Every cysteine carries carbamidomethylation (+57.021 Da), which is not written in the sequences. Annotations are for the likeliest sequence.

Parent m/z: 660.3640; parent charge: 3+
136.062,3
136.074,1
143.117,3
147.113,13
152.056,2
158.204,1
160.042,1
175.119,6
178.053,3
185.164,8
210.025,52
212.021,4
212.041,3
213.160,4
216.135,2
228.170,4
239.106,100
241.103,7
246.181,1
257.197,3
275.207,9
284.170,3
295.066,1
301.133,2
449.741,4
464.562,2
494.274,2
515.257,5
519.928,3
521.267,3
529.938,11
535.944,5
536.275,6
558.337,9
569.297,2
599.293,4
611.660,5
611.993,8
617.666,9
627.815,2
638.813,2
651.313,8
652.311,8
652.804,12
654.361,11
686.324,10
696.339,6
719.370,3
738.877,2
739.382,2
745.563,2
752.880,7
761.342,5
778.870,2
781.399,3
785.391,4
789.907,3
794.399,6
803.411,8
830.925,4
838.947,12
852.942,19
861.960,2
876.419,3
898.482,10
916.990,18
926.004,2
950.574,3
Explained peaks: {"147.113": "y1", "275.207": "y2", "950.574": "y9", "515.257": "b9 2+", "627.815": "b12 2+", "696.339": "b13 2+", "752.880": "b14 2+", "803.411": "b15 2+", "852.942": "b16 2+", "916.990": "b17 2+", "257.197": "y2-H2O", "794.399": "b15-H2O 2+", "143.117": "a2", "654.361": "precursor-H2O 3+"}
Candidates, best first: {"AVSREDSQRPGAHLTVKK": 0.90}
Theoretical neutral mass: 1978.0708 Da | Measured neutral mass: 1978.070 Da

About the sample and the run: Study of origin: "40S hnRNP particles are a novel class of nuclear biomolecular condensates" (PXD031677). Derived from Homo sapiens. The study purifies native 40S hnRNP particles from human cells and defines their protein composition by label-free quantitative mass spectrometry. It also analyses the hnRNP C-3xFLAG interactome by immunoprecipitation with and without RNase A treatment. For digestion, trypsin was used.